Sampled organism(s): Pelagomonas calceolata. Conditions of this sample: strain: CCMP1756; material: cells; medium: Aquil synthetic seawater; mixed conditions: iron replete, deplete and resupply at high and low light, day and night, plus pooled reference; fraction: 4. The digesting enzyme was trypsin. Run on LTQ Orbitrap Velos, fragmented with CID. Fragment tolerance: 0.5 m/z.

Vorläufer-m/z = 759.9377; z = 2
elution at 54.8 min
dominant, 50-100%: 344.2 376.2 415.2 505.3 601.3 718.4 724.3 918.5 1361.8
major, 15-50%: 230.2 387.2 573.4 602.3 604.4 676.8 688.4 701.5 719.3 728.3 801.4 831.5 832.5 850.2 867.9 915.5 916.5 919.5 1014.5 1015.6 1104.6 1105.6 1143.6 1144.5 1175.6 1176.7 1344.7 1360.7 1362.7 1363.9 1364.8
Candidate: (tmt)-NAWSLNVEK(tmt), 99%
Formula: C63[13C]8H113N15[15N]2O19
Calculated monoisotopic mass: 1517.8608 Da
Precursor error: +0.0 ppm
Share of listed intensity explained: 69%
Backbone bonds with an ion: 8 of 8
Protein: EF-hand domain-containing protein (PECAL_3P10180, A0A8J2WX70)
Stretches of unproven order: none
Ions assigned:
m/z 344.2: b1
m/z 376.2: y1
m/z 387.2: a2
m/z 415.2: b2
m/z 505.3: y2
m/z 573.4: a3
m/z 601.3: b3
m/z 602.3: b3 isotope
m/z 604.4: y3
m/z 688.4: b4
m/z 718.4: y4
m/z 719.3: y4 isotope
m/z 801.4: b5
m/z 831.5: y5
m/z 832.5: y5 isotope
m/z 915.5: b6
m/z 916.5: b6 isotope
m/z 918.5: y6
m/z 919.5: y6 isotope
m/z 1014.5: b7
m/z 1015.6: b7 isotope
m/z 1104.6: y7
m/z 1105.6: y7 isotope
m/z 1143.6: b8
m/z 1144.5: b8 isotope
m/z 1175.6: y8
m/z 1176.7: y8 isotope